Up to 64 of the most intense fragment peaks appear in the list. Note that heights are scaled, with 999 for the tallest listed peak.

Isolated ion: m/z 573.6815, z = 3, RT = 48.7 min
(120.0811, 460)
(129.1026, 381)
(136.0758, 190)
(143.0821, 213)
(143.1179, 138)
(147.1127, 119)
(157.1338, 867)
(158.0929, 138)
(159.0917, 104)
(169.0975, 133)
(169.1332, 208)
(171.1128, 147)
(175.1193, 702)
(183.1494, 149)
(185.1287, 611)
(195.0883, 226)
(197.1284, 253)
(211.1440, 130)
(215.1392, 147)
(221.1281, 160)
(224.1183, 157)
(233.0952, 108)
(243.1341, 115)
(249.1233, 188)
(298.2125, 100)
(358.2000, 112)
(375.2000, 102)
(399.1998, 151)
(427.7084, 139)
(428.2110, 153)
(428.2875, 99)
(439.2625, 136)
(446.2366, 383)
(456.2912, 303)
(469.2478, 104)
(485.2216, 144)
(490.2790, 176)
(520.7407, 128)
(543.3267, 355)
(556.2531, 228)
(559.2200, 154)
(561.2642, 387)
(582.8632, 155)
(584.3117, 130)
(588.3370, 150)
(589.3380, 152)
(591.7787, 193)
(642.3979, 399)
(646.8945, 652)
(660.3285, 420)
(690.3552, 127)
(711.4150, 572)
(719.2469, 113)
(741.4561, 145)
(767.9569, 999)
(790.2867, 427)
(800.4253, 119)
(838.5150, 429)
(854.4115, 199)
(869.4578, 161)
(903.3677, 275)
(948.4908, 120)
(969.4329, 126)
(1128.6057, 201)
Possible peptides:
1. ALLEQGRIPVVSPIAR: high, 99%
Mods: none | Formula: C77H135N23O21 | Mass error: +1.4 ppm | Intensity explained: 49% | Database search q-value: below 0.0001
Ions assigned:
| m/z | ion |
|---|---|
| 175.1193 | y1 |
| 456.2912 | y4 |
| 543.3267 | y5 |
| 642.3979 | y6 |
| 741.4561 | y7 |
| 838.5150 | y8 |
| 582.8632 | y11²⁺ |
| 646.8945 | y12²⁺ |
| 711.4150 | y13²⁺ |
| 767.9569 | y14²⁺ |
| 185.1287 | b2 |
| 298.2125 | b3 |
| 158.0929 | y1-NH3 |
| 439.2625 | y4-NH3 |
| 157.1338 | a2 |
| 169.1332 | internal-PV-CO |
| 183.1494 | internal-IP-CO |
| 197.1284 | internal-PV |
| 211.1440 | internal-IP |
| 215.1392 | internal-LE-CO |
| 243.1341 | internal-LE |
| 428.2110 | internal-LEQG |

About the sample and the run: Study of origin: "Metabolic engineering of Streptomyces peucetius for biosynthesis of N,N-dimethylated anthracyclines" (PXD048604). This one is from Streptomyces peucetius subsp. caesius. Cleavage enzyme: trypsin. Instrument used: Q Exactive HF. Fragmentation used: HCD.